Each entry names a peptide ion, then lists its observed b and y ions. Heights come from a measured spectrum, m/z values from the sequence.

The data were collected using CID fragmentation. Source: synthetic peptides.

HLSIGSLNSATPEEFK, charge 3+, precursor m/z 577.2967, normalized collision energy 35
750.367 / 100 y6; 649.319 / 79 y5; 541.285 / 69 b11++; 455.243 / 64 b9++; 568.285 / 49 y10++; 490.762 / 46 b10++; 708.404 / 42 b7; 822.447 / 36 b8
511.743 / 32 y9++; 595.320 / 32 b6; 821.404 / 32 y7; 294.181 / 23 y2; 325.163 / 19 y5++; 792.389 / 18 b15++; 908.436 / 15 y8; 375.687 / 15 y6++
354.706 / 14 b7++; 411.727 / 11 b8++; 251.150 / 10 b2; 718.854 / 9 b14++; 909.479 / 8 b9; 1022.479 / 8 y9; 508.288 / 7 b5; 451.266 / 6 b4
552.266 / 6 y4; 1081.564 / 6 b11; 423.224 / 5 y3; 298.164 / 5 b6++; 454.722 / 5 y8++; 980.516 / 4 b10; 338.182 / 2 b3; 740.370 / 2 y14++
611.801 / 1 y11++; 796.912 / 1 y15++; 1178.616 / 1 b12; 226.137 / 1 b4++; 696.854 / 1 y13++; 589.812 / 1 b12++

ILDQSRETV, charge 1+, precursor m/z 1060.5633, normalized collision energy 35
719.368 / 100 y6; 713.394 / 11 b6; 842.437 / 11 b7; 834.395 / 8 y7; 943.484 / 7 b8; 591.310 / 4 y5; 470.261 / 2 b4; 504.278 / 2 y4
947.479 / 2 y8; 557.293 / 1 b5; 342.202 / 1 b3; 348.177 / 1 y3

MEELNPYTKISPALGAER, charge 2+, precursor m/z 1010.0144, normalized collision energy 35
1402.769 / 100 y13; 800.426 / 92 y8; 1403.688 / 61 b12; 978.424 / 58 b8; 913.510 / 57 y9; 713.394 / 43 y7; 879.973 / 37 y16++; 1041.605 / 32 y10
1219.603 / 28 b10; 1142.653 / 25 y11; 1306.635 / 24 b11; 815.452 / 22 y15++; 758.910 / 21 y14++; 701.888 / 19 y13++; 1516.812 / 16 y14; 714.313 / 14 b6
702.347 / 10 b12++; 1305.716 / 10 y12; 617.260 / 7 b5; 944.494 / 7 y17++; 432.220 / 6 y4; 390.133 / 6 b3; 877.376 / 5 b7; 1106.519 / 5 b9
1844.910 / 5 b17; 1587.809 / 4 b14; 503.217 / 4 b4; 545.304 / 3 y5; 616.341 / 3 y6; 653.362 / 3 y12++; 653.821 / 3 b11++; 794.408 / 2 b14++
922.959 / 2 b17++; 571.830 / 2 y11++; 375.199 / 2 y3; 1474.725 / 2 b13; 858.437 / 2 b16++; 1715.867 / 1 b16; 521.306 / 1 y10++; 1629.896 / 1 y15
1758.938 / 1 y16; 304.162 / 1 y2; 457.259 / 1 y9++; 1644.830 / 1 b15; 610.305 / 1 b10++; 737.866 / 1 b13++; 1887.981 / 1 y17

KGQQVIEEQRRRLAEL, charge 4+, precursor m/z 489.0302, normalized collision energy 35
609.006 / 100 y15+++; 456.743 / 35 b8++; 347.881 / 19 y8+++; 390.895 / 7 y9+++; 608.006 / 4 b15+++; 445.266 / 4 y4; 589.999 / 4 y14+++; 706.902 / 3 y11++
650.360 / 3 y10++; 547.313 / 2 y13+++; 541.309 / 2 b5; 541.313 / 2 b13+++; 756.436 / 1 y12++; 585.839 / 1 y9++; 912.479 / 1 b8; 442.241 / 1 b4
433.909 / 1 y10+++; 601.367 / 1 y5; 913.569 / 1 y7; 676.873 / 1 b11++; 783.436 / 1 b7; 314.182 / 1 b3; 820.466 / 1 y13++; 521.317 / 1 y8++
186.124 / 1 b2; 332.182 / 1 y3; 261.145 / 1 y2; 379.238 / 1 y6++; 305.195 / 1 y7+++; 271.158 / 1 b5++; 520.772 / 1 b9++; 392.222 / 1 b7++
253.161 / 1 y6+++; 757.468 / 1 y6; 598.823 / 1 b10++; 884.495 / 1 y14++; 654.393 / 1 b6

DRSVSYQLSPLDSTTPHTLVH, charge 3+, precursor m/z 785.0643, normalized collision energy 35
1036.506 / 100 b9; 703.389 / 83 y6; 659.344 / 79 y12++; 1099.558 / 68 b20++; 949.474 / 42 b8; 836.390 / 34 b7; 775.378 / 31 b14++; 1317.680 / 31 y12
1107.543 / 27 y10; 992.516 / 25 y9; 905.484 / 23 y8; 804.436 / 20 y7; 993.482 / 19 b18++; 708.331 / 18 b6; 496.762 / 16 y9++; 1050.024 / 14 b19++
702.859 / 13 y13++; 724.854 / 11 b13++; 759.402 / 11 y14++; 1361.670 / 10 b12; 1041.529 / 10 y19++; 681.338 / 10 b12++; 554.275 / 10 y10++; 545.268 / 10 b5
518.757 / 9 b9++; 1404.712 / 8 y13; 606.336 / 8 y5; 352.198 / 8 y6++; 475.241 / 7 b8++; 458.236 / 7 b4; 1220.627 / 6 y11; 469.277 / 6 y4
942.958 / 6 b17++; 567.283 / 6 b10++; 453.246 / 4 y8++; 1246.643 / 4 b11; 1650.797 / 4 b15; 418.698 / 4 b7++; 402.722 / 4 y7++; 623.825 / 3 b11++
610.817 / 3 y11++; 874.429 / 3 b16++; 255.145 / 3 y2; 368.229 / 3 y3; 272.135 / 3 b2; 303.672 / 3 y5++; 235.142 / 2 y4++; 1549.749 / 2 b14
948.479 / 2 y17++; 1448.702 / 2 b13; 354.669 / 2 b6++; 1133.559 / 1 b10; 359.167 / 1 b3; 1119.579 / 1 y20++; 1517.796 / 1 y14; 823.431 / 1 y15++
273.138 / 1 b5++